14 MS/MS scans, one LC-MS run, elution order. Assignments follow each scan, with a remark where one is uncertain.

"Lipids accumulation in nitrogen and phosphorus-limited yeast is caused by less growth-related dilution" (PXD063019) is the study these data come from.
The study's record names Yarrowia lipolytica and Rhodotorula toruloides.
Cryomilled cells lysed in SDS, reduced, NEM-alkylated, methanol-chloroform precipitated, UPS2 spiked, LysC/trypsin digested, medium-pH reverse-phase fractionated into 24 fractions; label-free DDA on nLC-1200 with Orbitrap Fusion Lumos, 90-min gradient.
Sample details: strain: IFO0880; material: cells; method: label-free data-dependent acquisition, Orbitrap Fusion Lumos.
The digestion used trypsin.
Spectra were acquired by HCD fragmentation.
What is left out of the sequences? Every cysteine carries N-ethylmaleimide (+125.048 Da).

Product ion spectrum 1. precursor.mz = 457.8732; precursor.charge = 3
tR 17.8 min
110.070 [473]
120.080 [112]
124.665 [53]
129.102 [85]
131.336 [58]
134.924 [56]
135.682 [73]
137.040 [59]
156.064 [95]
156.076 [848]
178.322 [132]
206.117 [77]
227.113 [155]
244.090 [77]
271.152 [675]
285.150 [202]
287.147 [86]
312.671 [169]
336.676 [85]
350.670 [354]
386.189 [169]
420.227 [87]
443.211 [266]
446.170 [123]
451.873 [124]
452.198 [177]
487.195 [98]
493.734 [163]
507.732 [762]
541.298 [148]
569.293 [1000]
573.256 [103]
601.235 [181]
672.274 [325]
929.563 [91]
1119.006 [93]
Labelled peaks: 156.08 y1 +H, 227.11 y2 +A, 487.20 y4 +EM, 601.24 y5 +N, 672.27 y6 +A, 569.29 b4, 285.15 b4++, 350.67 b5++ +M, 386.19 b6++ +A, 443.21 b7++ +N, 507.73 b8++ +E, 573.26 b9++ +M, 287.15 b2-NH3, 541.30 a4, 451.87 p-H2O+++, 452.20 p-NH3+++, 446.17 internal MANE, 110.07 imm(H), 120.08 imm(F)
Putative peptide: FRQHMANEMAH (confident, 99%)
Precursor error: +0.4 ppm
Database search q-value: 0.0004
Cleavage: one end was not made by the enzyme

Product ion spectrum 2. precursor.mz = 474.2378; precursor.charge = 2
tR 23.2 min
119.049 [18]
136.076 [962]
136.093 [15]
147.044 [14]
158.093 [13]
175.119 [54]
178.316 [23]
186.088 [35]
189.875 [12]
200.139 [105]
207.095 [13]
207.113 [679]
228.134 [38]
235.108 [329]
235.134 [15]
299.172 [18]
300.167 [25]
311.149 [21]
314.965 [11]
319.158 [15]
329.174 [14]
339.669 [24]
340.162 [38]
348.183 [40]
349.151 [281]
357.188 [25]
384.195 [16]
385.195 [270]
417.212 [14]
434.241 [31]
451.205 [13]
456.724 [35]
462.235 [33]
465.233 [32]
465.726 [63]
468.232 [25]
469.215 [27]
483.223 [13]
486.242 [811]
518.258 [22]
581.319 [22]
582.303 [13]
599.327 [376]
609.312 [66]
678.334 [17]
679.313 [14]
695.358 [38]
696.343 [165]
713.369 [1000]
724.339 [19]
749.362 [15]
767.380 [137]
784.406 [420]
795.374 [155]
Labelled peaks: 175.12 y1 +R, 385.20 y3 +GH[+15.9949], 486.24 y4 +T, 599.33 y5 +L, 300.17 y5++, 713.37 y6 +N, 357.19 y6++, 784.41 y7 +A, 235.11 b2 +YA, 349.15 b3 +N, 462.24 b4 +L, 158.09 y1-NH3, 311.15 y2-NH3, 468.23 y4-H2O, 469.22 y4-NH3, 581.32 y5-H2O, 582.30 y5-NH3, 695.36 y6-H2O, 696.34 y6-NH3, 348.18 y6-H2O++, 767.38 y7-NH3, 384.20 y7-NH3++, 207.11 a2, 434.24 a4, 465.23 p-H2O++, 465.73 p-NH3++, 186.09 internal AN, 200.14 internal NL-CO, 228.13 internal NL, 299.17 internal ANL, 136.08 imm(Y)
Putative peptide: YANLTGH[+15.9949]R (leaning, 75%)

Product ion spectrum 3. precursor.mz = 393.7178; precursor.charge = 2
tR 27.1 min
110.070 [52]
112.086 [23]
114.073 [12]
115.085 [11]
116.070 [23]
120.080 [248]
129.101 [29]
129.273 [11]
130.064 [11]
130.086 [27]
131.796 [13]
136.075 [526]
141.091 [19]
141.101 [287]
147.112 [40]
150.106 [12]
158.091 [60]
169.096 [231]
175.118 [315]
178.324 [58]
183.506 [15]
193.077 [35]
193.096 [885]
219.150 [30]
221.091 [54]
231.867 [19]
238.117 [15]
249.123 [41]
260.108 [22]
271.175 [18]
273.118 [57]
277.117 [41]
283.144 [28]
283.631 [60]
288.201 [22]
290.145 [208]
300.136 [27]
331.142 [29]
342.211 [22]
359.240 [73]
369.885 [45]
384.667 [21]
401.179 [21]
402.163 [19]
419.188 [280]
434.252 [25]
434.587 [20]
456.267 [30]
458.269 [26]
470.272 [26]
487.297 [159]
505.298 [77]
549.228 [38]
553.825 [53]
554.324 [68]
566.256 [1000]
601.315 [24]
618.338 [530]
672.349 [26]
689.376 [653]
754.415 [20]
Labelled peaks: 175.12 y1 +R, 288.20 y2 +L, 359.24 y3 +A, 487.30 y4 +Q, 618.34 y5 +M, 689.38 y6 +A, 169.10 b2 +PA, 300.14 b3 +M, 158.09 y1-NH3, 271.18 y2-NH3, 342.21 y3-NH3, 470.27 y4-NH3, 601.32 y5-NH3, 672.35 y6-NH3, 141.10 a2, 331.14 internal AMQ, 112.09 imm(R-NH3)
Putative peptide: PAMQALR (confident, 99%)
Precursor error: -0.9 ppm
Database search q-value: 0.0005

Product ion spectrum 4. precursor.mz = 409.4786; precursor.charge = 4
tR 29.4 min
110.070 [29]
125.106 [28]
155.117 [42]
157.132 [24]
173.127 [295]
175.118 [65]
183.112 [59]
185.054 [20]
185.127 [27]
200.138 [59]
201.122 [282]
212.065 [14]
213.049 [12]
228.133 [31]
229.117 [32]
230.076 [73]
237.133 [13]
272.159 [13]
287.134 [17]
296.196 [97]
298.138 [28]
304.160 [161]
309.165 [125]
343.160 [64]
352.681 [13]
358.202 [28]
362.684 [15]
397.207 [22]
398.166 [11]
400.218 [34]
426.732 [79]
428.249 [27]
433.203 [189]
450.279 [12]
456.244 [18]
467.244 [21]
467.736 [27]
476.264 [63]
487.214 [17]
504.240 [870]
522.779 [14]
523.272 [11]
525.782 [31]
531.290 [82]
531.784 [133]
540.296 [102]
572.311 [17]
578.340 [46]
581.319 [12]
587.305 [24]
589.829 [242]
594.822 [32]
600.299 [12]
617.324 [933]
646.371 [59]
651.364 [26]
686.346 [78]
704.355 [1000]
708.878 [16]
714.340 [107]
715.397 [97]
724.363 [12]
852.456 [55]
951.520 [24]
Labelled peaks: 450.28 y3 +FRK, 578.34 y4 +Q, 715.40 y5 +H, 358.20 y5++, 852.46 y6 +H, 426.73 y6++, 951.52 y7 +V, 476.26 y7++, 540.30 y8++ +Q, 589.83 y9++ +V, 646.37 y10++ +I, 229.12 b2 +LD, 343.16 b3 +N, 456.24 b4 +I, 531.78 y8-NH3++, 581.32 y9-NH3++, 201.12 a2, 428.25 a4, 110.07 imm(H)
Putative peptide: LDNIVQVHHQFRK with an M+1 precursor (confident, 99%)
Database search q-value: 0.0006

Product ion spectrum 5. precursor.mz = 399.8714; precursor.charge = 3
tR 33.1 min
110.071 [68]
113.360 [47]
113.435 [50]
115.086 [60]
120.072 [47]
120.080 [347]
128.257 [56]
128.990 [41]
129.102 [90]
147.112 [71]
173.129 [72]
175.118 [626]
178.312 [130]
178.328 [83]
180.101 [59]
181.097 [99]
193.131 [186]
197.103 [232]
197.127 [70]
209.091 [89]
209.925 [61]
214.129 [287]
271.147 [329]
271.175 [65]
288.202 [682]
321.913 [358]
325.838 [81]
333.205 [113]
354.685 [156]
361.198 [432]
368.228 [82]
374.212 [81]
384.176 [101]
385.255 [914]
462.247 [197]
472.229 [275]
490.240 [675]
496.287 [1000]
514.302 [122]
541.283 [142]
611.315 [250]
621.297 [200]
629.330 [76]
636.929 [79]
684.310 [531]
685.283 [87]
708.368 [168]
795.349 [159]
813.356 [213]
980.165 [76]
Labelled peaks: 175.12 y1 +R, 288.20 y2 +I, 385.26 y3 +P, 193.13 y3++, 514.30 y4 +E, 611.32 y5 +D[-18.0106], 708.37 y6 +P, 354.69 y6++, 214.13 b2 +GR, 361.20 b3 +F, 490.24 b4 +E, 684.31 b6 +PD[-18.0106], 813.36 b7 +E, 271.18 y2-NH3, 368.23 y3-NH3, 496.29 y4-H2O, 197.10 b2-NH3, 472.23 b4-H2O, 795.35 b7-H2O, 333.21 a3, 462.25 a4, 120.08 imm(F)
Putative peptide: GRFEPD[-18.0106]EPIR (fairly confident, 85%)
Precursor error: -1.2 ppm
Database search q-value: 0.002

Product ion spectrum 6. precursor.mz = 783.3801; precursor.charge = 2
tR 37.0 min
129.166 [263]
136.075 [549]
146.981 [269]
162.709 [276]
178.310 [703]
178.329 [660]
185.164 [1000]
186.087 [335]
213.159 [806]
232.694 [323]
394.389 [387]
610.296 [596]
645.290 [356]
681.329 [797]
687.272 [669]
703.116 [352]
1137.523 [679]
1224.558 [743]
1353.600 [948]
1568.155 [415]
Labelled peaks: 610.30 y5, 681.33 y6 +A, 1137.52 y11, 1224.56 y12 +S, 1353.60 y13 +E, 213.16 b2 +IV, 185.16 a2, 186.09 internal AN, 136.08 imm(Y)
Putative peptide: IVESGGDNLAANYSR (fairly confident, 90%)
Precursor error: -1.6 ppm
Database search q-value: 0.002
Cleavage: one end was not made by the enzyme

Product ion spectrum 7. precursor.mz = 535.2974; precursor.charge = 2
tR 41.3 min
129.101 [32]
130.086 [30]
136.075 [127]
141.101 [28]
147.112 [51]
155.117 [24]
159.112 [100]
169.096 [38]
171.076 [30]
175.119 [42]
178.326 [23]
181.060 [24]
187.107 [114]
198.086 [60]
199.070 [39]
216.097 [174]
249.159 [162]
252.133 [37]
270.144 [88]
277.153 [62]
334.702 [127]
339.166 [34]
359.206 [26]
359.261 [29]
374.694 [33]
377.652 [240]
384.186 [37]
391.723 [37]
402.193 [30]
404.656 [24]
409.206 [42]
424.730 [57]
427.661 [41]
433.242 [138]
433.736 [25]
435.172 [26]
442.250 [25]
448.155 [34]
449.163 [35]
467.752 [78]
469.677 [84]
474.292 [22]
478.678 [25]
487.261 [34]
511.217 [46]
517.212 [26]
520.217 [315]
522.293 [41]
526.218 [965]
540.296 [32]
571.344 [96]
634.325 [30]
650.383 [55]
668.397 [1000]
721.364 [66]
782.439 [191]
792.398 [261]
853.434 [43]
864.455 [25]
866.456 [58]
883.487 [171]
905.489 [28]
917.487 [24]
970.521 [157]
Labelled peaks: 147.11 y1 +K, 359.26 y3 +VL, 474.29 y4 +D, 571.34 y5 +P, 668.40 y6 +P, 334.70 y6++, 782.44 y7 +N, 391.72 y7++, 883.49 y8 +T, 442.25 y8++, 970.52 y9 +S, 187.11 b2 +VS, 402.19 b4 +TN, 129.10 y1-H2O, 130.09 y1-NH3, 650.38 y6-H2O, 866.46 y8-NH3, 433.24 y8-H2O++, 433.74 y8-NH3++, 169.10 b2-H2O, 270.14 b3-H2O, 384.19 b4-H2O, 159.11 a2, 198.09 internal TN-H2O, 216.10 internal TN, 409.21 internal PPDV, 522.29 internal PPDVL
Putative peptide: VSTNPPDVLK (confident, 99%)
Precursor error: -1.2 ppm
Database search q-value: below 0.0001
From protein: 1,4-alpha-glucan-branching enzyme (FGENESH: predicted gene_2.602, A0A0K3CA92)
Cleavage: one end was not made by the enzyme

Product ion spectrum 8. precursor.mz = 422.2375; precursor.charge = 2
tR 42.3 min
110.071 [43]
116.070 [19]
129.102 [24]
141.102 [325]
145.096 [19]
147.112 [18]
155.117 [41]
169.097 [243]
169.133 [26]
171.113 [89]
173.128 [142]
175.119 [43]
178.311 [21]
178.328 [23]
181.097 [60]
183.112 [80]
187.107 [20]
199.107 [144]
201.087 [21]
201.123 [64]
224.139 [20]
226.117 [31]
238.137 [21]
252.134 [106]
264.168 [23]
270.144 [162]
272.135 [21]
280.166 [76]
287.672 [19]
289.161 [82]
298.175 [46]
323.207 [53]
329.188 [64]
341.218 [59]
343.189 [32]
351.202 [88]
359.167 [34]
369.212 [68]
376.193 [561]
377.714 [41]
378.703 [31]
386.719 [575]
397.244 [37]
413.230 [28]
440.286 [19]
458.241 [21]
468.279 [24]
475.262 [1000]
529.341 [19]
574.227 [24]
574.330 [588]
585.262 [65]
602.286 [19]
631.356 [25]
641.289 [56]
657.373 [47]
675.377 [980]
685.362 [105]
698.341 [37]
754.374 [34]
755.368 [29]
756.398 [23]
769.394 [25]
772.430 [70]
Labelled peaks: 175.12 y1 +R, 289.16 y3 +GG, 376.19 y4 +S, 475.26 y5 +V, 238.14 y5++, 574.33 y6 +V, 287.67 y6++, 675.38 y7 +T, 772.43 y8 +P, 386.72 y8++, 169.10 b2 +AP, 270.14 b3 +T, 369.21 b4 +V, 468.28 b5 +V, 272.14 y3-NH3, 359.17 y4-NH3, 657.37 y7-H2O, 329.19 y7-H2O++, 377.71 y8-H2O++, 252.13 b3-H2O, 351.20 b4-H2O, 141.10 a2, 341.22 a4, 440.29 a5, 413.23 p-H2O++, 171.11 internal PT-CO, 173.13 internal TV-CO, 181.10 internal PT-H2O, 183.11 internal TV-H2O, 187.11 internal VS, 199.11 internal PT, 201.12 internal TV, 280.17 internal PTV-H2O, 298.18 internal PTV, 397.24 internal PTVV
Putative peptide: APTVVSGGR (confident, 99%)
Precursor error: -0.7 ppm
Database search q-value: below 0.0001
Cleavage: one end was not made by the enzyme

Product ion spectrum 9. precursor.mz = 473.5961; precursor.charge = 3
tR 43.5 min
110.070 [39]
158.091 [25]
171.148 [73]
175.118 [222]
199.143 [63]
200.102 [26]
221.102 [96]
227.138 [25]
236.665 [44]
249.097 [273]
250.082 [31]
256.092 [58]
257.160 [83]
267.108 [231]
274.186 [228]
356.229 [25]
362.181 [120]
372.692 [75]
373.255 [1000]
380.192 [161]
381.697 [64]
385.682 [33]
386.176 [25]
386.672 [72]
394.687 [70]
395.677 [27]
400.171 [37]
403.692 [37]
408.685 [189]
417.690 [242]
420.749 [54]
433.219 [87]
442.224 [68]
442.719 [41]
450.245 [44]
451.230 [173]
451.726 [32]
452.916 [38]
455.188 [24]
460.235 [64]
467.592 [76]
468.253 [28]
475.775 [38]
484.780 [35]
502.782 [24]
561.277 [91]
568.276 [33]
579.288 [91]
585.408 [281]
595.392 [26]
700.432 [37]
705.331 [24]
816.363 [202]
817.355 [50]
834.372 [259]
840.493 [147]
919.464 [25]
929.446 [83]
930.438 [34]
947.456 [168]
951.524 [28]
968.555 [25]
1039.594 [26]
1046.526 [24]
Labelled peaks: 175.12 y1 +R, 274.19 y2 +V, 373.26 y3 +V, 236.67 y4++ +V, 585.41 y5 +I, 700.43 y6 +D, 840.49 y8 +GT[-18.0106], 420.75 y8++, 968.56 y9 +Q, 484.78 y9++, 1039.59 y10 +A, 267.11 b2 +EH, 380.19 b3 +I, 451.23 b4 +A, 579.29 b5 +Q, 834.37 b8 +GT[-18.0106]D, 417.69 b8++, 947.46 b9 +I, 1046.53 b10 +V, 158.09 y1-NH3, 257.16 y2-NH3, 356.23 y3-NH3, 951.52 y9-NH3, 475.78 y9-H2O++, 249.10 b2-H2O, 362.18 b3-H2O, 433.22 b4-H2O, 561.28 b5-H2O, 816.36 b8-H2O, 817.36 b8-NH3, 408.69 b8-H2O++, 929.45 b9-H2O, 930.44 b9-NH3, 919.46 a9, 467.59 p-H2O+++, 171.15 internal VV-CO, 199.14 internal VV, 200.10 internal AQ, 256.09 internal GT[-18.0106]D, 450.25 internal HIAQ, 110.07 imm(H)
Putative peptide: EHIAQGT[-18.0106]DIVVVR (leaning, 80%); else EHIAQGTD[-18.0106]IVVVR (doubtful, 5%)
The peaks do not settle the modification site.

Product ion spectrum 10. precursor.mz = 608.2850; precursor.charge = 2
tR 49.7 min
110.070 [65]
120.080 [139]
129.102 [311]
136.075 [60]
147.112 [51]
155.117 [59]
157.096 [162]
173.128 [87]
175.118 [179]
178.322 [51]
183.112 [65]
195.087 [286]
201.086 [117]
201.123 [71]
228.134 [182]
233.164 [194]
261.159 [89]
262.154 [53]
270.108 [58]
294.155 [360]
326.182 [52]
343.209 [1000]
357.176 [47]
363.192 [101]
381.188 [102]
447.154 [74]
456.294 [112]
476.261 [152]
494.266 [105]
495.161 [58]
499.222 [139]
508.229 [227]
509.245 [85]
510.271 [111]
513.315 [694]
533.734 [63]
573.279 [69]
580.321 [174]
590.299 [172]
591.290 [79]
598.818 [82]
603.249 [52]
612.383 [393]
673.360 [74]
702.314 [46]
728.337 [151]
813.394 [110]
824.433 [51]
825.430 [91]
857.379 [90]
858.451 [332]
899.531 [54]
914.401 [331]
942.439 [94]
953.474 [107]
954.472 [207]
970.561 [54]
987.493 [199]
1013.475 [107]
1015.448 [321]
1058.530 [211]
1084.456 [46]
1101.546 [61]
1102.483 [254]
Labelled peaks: 175.12 y1 +R, 262.15 y2 +S, 363.19 y3 +T, 510.27 y4 +F, 728.34 y5 +W[+31.9898], 857.38 y6 +E, 914.40 y7 +G, 1015.45 y8 +T, 508.23 y8++, 1102.48 y9 +S, 201.12 b2 +LS, 499.22 y8-H2O++, 1084.46 y9-H2O, 183.11 b2-H2O, 173.13 a2, 120.08 imm(F)
Putative peptide: LSTGEW[+31.9898]FTSR (fairly confident, 90%)
Precursor error: -1.1 ppm
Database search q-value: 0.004

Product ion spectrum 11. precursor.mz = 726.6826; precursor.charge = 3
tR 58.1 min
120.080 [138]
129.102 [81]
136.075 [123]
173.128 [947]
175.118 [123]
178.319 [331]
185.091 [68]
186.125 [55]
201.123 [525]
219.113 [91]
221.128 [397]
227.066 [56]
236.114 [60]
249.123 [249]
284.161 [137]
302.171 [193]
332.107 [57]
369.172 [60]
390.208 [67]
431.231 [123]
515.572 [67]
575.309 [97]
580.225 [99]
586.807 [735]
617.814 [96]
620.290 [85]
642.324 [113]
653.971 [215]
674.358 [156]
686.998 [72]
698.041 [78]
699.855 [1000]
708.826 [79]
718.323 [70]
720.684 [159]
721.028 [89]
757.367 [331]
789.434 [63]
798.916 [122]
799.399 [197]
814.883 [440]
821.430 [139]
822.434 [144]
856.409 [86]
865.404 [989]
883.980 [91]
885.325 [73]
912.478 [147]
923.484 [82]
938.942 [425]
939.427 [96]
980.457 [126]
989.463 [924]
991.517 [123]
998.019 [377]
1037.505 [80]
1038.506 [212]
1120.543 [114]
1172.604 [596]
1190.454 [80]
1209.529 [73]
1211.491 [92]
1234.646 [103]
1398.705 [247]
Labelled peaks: 175.12 y1 +R, 575.31 y5, 799.40 y7 +SH, 912.48 y8 +L, 1172.60 y10 +PY, 586.81 y10++, 1398.71 y12 +PE, 699.86 y12++, 757.37 y13++ +D, 814.88 y14++ +D, 865.40 y15++ +T, 938.94 y16++ +F, 989.46 y17++ +T, 201.12 b2 +TV, 302.17 b3 +T, 642.32 y11-H2O++, 856.41 y15-H2O++, 980.46 y17-H2O++, 284.16 b3-H2O, 431.23 b4-H2O, 173.13 a2, 720.68 p-H2O+++, 221.13 internal TF-CO, 249.12 internal TF, 332.11 internal TDD, 120.08 imm(F), 136.08 imm(Y)
Putative peptide: TVTFTDDPEPYLSHETVAR (confident, 99%)
Precursor error: -0.8 ppm
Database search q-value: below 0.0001
Cleavage: one end was not made by the enzyme

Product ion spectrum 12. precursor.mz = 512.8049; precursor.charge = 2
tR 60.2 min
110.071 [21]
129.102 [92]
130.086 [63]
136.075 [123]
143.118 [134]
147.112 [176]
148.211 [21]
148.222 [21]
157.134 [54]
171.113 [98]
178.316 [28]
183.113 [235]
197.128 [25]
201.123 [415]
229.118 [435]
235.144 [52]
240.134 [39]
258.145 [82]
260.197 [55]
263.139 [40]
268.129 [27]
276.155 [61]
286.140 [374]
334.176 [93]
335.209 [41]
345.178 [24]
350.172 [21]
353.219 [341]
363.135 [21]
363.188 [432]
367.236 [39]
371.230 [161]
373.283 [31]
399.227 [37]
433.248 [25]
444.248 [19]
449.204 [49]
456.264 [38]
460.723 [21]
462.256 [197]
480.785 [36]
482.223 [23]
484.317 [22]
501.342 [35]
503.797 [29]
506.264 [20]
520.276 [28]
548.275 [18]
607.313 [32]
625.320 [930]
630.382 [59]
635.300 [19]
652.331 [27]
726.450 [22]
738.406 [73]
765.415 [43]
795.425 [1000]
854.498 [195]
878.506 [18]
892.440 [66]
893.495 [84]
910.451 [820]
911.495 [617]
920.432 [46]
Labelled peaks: nothing assigned
Putative peptide: none found

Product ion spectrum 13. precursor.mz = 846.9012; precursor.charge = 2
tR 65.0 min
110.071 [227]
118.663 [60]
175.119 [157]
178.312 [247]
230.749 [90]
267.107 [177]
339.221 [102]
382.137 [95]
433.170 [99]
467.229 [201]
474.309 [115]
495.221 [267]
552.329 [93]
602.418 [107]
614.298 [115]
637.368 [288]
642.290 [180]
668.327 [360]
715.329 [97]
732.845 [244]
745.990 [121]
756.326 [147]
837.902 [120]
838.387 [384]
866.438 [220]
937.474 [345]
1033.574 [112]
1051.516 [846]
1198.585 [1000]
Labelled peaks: 175.12 y1 +R, 474.31 y4 +SIV, 637.37 y5 +Y, 866.44 y7 +ND, 937.47 y8 +A, 1051.52 y9 +N, 1198.59 y10 +F, 668.33 y11++ +H, 732.85 y12++ +E, 495.22 b4, 642.29 b5 +F, 756.33 b6 +N, 614.30 a5, 837.90 p-H2O++, 838.39 p-NH3++, 267.11 internal EH, 382.14 internal DEH, 110.07 imm(H)
Putative peptide: LDEHFNANDYSIVR (confident, 99%)
Precursor error: -1.5 ppm
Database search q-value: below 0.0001
From protein: Elongation factor 1-gamma 1 (FGENESH: predicted gene_11.40, A0A0K3CL51)
Cleavage: one end was not made by the enzyme

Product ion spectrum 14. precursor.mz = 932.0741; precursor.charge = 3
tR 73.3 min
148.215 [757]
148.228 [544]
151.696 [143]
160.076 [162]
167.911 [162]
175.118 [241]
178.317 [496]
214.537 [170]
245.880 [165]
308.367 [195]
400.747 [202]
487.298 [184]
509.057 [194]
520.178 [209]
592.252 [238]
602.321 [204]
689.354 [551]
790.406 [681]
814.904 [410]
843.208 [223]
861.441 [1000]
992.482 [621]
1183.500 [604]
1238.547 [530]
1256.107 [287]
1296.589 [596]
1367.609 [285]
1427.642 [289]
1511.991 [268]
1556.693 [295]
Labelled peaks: 175.12 y1 +R, 487.30 y4 +NVV, 602.32 y5 +D, 689.35 y6 +S, 790.41 y7 +T, 861.44 y8 +A, 992.48 y9 +M, 1183.50 b11, 592.25 b11++, 1296.59 b12 +I
Putative peptide: ANEPHAYLDGDIM[+15.9949]ECMATSDNVVR with an M+2 precursor (leaning, 80%); else ANEPHAYLDGDIMECM[+15.9949]ATSDNVVR with an M+2 precursor (doubtful, 5%)
The peaks do not settle the modification site.